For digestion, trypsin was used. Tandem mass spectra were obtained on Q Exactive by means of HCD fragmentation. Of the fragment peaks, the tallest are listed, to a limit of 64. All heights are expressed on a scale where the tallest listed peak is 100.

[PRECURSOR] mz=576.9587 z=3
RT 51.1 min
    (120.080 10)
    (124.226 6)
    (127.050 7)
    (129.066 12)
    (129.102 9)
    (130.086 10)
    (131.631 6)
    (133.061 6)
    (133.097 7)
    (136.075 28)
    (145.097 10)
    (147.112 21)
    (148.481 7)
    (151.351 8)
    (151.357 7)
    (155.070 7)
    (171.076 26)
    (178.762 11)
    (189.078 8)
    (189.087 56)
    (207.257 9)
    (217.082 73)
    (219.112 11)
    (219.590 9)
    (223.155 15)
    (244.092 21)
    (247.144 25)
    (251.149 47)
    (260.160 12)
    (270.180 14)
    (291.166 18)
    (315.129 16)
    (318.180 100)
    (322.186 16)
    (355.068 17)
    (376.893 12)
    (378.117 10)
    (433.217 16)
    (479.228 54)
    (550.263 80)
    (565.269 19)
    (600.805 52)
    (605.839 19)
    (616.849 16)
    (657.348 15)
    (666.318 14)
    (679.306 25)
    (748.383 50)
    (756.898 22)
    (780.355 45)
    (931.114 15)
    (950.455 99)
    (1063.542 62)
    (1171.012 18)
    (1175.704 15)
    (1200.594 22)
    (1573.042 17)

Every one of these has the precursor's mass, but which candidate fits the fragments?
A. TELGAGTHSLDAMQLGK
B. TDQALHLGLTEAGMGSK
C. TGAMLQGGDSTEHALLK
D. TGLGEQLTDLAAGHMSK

B

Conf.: 0.99
Identified fragments:
internal-AG	129.07
y1-H2O	129.10
y1-NH3	130.09
y1	147.11
a2	189.09
b2	217.08
internal-LH-CO	223.16
internal-DQ	244.09
internal-LH	251.15
y3	291.17
internal-DQA	315.13
internal-ALH	322.19
y5	479.23
y6	550.26
y12^2	600.81
y13^2	657.35
b6	666.32
y7	679.31
y15-NH3^2	748.38
y15^2	756.90
y8	780.36
y10	950.46
y11	1063.54
y12	1200.59